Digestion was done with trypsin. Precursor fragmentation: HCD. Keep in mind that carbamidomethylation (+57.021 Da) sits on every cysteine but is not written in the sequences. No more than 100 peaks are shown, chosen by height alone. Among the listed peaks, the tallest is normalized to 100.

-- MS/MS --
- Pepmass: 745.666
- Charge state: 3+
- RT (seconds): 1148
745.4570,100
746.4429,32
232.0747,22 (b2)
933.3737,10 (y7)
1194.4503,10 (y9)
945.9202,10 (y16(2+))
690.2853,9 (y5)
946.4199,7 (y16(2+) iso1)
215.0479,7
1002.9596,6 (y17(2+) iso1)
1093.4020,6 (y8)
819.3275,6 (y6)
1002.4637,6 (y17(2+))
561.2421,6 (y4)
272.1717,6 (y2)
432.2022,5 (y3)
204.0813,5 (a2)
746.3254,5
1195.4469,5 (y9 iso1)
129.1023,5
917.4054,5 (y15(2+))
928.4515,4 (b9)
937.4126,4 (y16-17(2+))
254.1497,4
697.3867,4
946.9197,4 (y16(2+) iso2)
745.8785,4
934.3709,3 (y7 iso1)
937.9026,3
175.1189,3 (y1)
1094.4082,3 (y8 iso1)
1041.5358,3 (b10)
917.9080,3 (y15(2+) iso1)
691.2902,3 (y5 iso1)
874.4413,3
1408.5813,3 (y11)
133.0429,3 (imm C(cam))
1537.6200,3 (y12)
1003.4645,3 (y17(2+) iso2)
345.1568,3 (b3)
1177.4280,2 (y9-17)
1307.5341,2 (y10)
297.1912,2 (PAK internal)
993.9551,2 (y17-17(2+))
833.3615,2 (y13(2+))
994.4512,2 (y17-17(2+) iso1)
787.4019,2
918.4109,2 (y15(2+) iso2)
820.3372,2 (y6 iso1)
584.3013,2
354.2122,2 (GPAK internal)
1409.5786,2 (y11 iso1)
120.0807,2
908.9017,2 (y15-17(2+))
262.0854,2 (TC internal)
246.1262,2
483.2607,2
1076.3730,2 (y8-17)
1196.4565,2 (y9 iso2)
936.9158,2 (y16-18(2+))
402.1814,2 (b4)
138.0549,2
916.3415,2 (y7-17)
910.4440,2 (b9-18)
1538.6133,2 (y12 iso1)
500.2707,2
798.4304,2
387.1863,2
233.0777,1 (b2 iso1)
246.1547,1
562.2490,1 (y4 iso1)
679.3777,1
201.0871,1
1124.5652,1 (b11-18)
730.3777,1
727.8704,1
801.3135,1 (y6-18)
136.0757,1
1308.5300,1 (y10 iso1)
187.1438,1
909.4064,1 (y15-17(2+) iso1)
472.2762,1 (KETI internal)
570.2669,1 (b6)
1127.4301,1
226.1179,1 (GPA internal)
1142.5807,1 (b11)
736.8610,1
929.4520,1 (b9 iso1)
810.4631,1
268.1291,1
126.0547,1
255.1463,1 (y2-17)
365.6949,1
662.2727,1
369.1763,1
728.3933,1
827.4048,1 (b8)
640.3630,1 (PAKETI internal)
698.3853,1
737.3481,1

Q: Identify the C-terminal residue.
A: It is arginine (R).

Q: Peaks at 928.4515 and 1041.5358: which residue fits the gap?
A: Observed 113.0843, residue mass 113.0841, matched to leucine or isoleucine (L/I).

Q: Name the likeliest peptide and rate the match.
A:
1) ACIGPAKETITCNEEECPR: 0.99

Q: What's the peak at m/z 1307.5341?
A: Peak at m/z 1307.5341, assigned y10: the last 10 residues (ITCNEEECPR), charge 1+.

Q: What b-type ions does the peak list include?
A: b2, b3, b4, b6, b8, b9, b10 and b11.

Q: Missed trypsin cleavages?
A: Missed cleavages: 1; C-terminal to K7.